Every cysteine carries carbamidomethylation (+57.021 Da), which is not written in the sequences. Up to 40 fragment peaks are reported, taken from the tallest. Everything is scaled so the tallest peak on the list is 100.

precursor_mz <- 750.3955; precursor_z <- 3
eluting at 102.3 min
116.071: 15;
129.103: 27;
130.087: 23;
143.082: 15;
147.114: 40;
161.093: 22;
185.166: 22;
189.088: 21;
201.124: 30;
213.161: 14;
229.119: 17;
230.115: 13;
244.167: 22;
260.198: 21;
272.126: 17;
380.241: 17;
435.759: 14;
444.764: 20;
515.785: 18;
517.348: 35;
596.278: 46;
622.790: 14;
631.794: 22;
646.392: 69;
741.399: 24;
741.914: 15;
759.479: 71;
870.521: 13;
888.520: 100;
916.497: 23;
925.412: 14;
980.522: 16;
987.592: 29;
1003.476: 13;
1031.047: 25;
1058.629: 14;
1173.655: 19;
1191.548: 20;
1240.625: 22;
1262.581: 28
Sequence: STTQANRMSVDAVEIETLRK (almost certain, 99%)
Modifications: none; Calculated mass: 2248.1481 Da; Intensity explained: 78%; Bond coverage: 11 of 19; Order not fixed by the main ion series: S1-T2, A5-V10, T17-R19
Peak annotations: 129.103 y1-H2O, 130.087 y1-NH3, 147.114 y1, 161.093 a2, 189.088 b2, 201.124 VE-CO internal, 229.119 VE internal, 230.115 TQ internal, 272.126 b3-H2O, 380.241 y6++, 435.759 y7-H2O++, 444.764 y7++, 517.348 y4, 596.278 b11++, 622.790 b12-H2O++, 631.794 b12++, 646.392 y5, 759.479 y6, 888.520 y7, 916.497 y16++, 980.522 y17++, 987.592 y8, 1031.047 y18++, 1058.629 y9, 1173.655 y10, 1191.548 b11, 1262.581 b12

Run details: Sample from Homo sapiens. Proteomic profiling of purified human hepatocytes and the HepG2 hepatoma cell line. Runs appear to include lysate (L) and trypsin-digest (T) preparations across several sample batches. Experimental condition: method: Q Exactive, LC-MS/MS. Protease used: trypsin. Tandem mass spectra were obtained by HCD.